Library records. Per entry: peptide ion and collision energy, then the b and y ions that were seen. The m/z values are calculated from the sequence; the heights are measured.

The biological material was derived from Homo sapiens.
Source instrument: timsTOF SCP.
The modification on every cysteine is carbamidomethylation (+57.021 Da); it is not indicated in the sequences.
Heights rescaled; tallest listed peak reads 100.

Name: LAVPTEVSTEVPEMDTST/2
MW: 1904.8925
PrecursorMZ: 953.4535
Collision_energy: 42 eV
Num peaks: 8
284.197 50 b3
554.213 31 y5
611.340 52 b6
710.408 8 b7
780.308 100 y7
797.440 27 b8
1008.419 29 y9
1126.599 25 b11

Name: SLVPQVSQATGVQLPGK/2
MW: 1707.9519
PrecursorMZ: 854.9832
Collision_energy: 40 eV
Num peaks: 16
300.192 90 b3
301.187 97 y3
414.271 87 y4
525.303 55 b5
542.330 88 y5
624.372 100 b6
698.420 67 y7
711.404 71 b7
799.467 40 y8
870.504 59 y9
910.499 51 b9
998.563 30 y10
1085.595 58 y11
1167.637 48 b12
1184.663 44 y12
1409.775 40 y14

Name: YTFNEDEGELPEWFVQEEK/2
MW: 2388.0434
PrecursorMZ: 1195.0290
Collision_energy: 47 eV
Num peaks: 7
533.257 100 y4
632.325 73 y5
779.393 84 y6
899.342 76 b7
965.473 51 y7
1191.568 71 y9
1198.490 89 b10

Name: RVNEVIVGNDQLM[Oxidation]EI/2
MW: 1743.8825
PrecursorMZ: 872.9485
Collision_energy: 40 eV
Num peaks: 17
370.220 25 b3
408.180 43 y3
499.262 31 b4
521.264 46 y4
598.331 100 b5
649.323 37 y5
711.415 40 b6
764.349 75 y6
810.483 89 b7
878.392 61 y7
935.414 40 y8
981.548 45 b9
1034.482 59 y9
1096.575 35 b10
1147.566 30 y10
1224.633 27 b11
1337.717 32 b12

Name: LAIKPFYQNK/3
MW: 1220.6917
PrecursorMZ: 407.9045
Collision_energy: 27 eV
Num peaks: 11
261.156 78 y2
389.214 51 y3
398.703 100 y6(2+)
462.751 86 y7(2+)
519.293 52 y8(2+)
552.278 90 y4
670.429 61 b6
699.346 13 y5
796.399 84 y6
833.492 56 b7
924.494 52 y7

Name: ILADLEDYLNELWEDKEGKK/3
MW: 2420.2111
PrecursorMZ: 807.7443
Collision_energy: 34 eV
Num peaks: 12
227.175 100 b2
413.239 38 b4
461.272 54 y4
526.324 54 b5
704.394 42 y6
770.393 55 b7
948.455 45 y15(2+)
1004.997 61 y16(2+)
1019.516 40 y8
1062.510 57 y17(2+)
1098.029 54 y18(2+)
1289.626 52 b11